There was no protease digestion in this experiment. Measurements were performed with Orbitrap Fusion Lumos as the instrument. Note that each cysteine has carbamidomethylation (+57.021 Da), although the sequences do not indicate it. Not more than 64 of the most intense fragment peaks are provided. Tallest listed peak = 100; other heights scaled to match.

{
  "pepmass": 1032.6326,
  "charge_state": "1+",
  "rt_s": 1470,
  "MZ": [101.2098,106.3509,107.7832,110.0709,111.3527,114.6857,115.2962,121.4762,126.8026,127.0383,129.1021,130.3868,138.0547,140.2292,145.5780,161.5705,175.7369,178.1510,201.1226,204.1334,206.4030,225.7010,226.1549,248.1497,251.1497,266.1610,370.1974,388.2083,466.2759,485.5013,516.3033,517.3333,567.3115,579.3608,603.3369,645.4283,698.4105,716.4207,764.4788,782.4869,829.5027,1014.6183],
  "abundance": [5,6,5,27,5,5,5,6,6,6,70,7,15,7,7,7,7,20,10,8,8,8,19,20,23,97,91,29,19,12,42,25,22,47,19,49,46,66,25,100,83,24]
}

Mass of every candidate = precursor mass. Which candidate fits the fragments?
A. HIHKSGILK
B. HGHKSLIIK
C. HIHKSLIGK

HIHKSLIGK, option C. For the b and y ions, the match counts are 7 for A, 0 for B and 10 for C.

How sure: near certain
Peaks accounted for: 782.4869 = y7+, 266.1610 = internal HK, 829.5027 = b7+, 129.1021 = y1-H2O+, 716.4207 = b6+, 645.4283 = y6+, 698.4105 = b6-H2O+, 516.3033 = b4+, 388.2083 = b3+, 110.0709 = imm. H, 517.3333 = y5+, 764.4788 = y7-H2O+, 1014.6183 = parent-H2O+, 251.1497 = b2+, 603.3369 = b5+, 466.2759 = internal IHKS, 201.1226 = internal SL, 204.1334 = y2+